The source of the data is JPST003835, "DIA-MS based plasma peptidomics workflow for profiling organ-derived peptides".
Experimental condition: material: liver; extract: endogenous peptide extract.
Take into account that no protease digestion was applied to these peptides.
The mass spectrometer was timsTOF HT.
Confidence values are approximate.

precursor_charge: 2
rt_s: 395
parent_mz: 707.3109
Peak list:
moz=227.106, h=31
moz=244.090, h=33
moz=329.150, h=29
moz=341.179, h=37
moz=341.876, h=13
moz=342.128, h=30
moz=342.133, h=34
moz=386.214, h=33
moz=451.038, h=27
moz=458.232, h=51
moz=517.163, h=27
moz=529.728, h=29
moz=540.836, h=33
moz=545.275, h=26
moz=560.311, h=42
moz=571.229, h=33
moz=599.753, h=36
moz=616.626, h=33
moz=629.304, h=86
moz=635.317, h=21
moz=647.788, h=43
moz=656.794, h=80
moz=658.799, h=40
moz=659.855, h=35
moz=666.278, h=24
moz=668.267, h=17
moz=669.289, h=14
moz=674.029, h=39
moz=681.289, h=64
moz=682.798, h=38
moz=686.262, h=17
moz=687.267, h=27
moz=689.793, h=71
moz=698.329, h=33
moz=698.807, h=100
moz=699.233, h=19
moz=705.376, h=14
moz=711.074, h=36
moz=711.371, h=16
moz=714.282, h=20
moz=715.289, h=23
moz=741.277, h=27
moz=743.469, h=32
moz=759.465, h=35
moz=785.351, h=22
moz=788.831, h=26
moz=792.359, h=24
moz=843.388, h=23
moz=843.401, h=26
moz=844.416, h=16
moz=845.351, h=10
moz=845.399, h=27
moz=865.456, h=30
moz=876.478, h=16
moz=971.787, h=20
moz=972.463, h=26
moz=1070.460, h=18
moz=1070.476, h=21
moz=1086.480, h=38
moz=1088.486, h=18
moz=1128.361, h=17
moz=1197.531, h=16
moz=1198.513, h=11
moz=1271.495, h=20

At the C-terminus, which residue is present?
Arginine, R.

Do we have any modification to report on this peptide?
No, nothing to report.

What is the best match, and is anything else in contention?
TPEDQDVQDNPR
Probability correct: 90%
Not ruled out: none

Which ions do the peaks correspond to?
int. PED at 342.128, y3 at 386.214, b5 at 571.229, y10-17^2 at 599.753, y5 at 629.304, y11-18^2 at 647.788, y11^2 at 656.794, b6 at 686.262, p-17^2 at 698.807, y7 at 843.401, y9 at 1086.480, y10-18 at 1197.531, y10-17 at 1198.513

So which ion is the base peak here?
The signal at m/z 698.807 corresponds to p-17^2, namely the whole peptide after loss of ammonia.

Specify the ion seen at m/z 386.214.
m/z 386.214 is y3: the last 3 residues (NPR), charge 1+.